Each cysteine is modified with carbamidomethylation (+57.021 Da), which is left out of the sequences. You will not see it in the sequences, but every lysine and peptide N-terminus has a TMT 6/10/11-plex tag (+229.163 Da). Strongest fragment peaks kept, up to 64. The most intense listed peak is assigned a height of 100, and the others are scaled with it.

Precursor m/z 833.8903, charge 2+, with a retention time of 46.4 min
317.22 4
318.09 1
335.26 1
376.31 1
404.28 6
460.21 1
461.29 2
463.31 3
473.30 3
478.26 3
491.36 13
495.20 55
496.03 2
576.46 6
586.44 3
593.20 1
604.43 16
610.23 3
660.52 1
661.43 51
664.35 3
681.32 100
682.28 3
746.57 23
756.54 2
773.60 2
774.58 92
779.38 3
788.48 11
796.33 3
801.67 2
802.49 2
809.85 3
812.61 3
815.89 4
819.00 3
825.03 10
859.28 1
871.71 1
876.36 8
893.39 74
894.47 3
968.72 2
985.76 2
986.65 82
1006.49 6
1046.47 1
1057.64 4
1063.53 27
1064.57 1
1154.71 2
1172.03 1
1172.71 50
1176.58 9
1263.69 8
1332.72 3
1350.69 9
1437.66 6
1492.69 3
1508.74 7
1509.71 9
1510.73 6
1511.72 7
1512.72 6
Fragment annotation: 335.26 is y2 +CR | 495.20 is y3 +C | 610.23 is y4 +D | 681.32 is y5 +A | 796.33 is y6 +D | 893.39 is y7 +P | 1006.49 is y8 +I | 1063.53 is y9 +G | 1176.58 is y10 +L | 1263.69 is y11 +S | 1350.69 is y12 +S | 404.28 is b2 +SS | 491.36 is b3 +S | 604.43 is b4 +L | 661.43 is b5 +G | 774.58 is b6 +I | 986.65 is b8 +PD | 1057.64 is b9 +A | 1172.71 is b10 +D | 1332.72 is b11 +C | 1492.69 is b12 +C | 478.26 is y3-NH3 | 664.35 is y5-NH3 | 779.38 is y6-NH3 | 876.36 is y7-NH3 | 473.30 is b3-H2O | 586.44 is b4-H2O | 756.54 is b6-H2O | 1154.71 is b10-H2O | 376.31 is a2 | 463.31 is a3 | 576.46 is a4 | 746.57 is a6 | 825.03 is parent-H2O 2+ | 496.03 is y3 M+1 | 682.28 is y5 M+1 | 894.47 is y7 M+1 | 1064.57 is y9 M+1
First choice: SSSLGIPDADCCR, 99%
Mods: only the fixed ones; Formula: C63[13C]4H112N19[15N]O25S2; Calculated monoisotopic mass: 1665.7653 Da; Bonds covered: 12 of 12; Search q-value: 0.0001; Protein: Mitogen-activated protein kinase kinase kinase kinase 1 (MAP4K1, Q92918); Neutral mass: 1665.766 Da; Residues whose order the peaks leave open: none

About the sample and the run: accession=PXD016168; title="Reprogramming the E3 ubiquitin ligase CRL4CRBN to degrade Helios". The sample originates from Homo sapiens. Conditions of this sample: run type: fraction series; strain: Jurkat; material: cells; health: T-cell acute lymphoblastic leukemia cell line; time: 4 hours; tmt channels: vehicle (DMSO) x3, ALV1 1 µM, ALV2 1 µM; fraction: 17. Proteolytic enzyme: trypsin. The measurements used Orbitrap Fusion Lumos as the mass spectrometer and CID for fragmentation. Fragment tolerance: 0.5 m/z.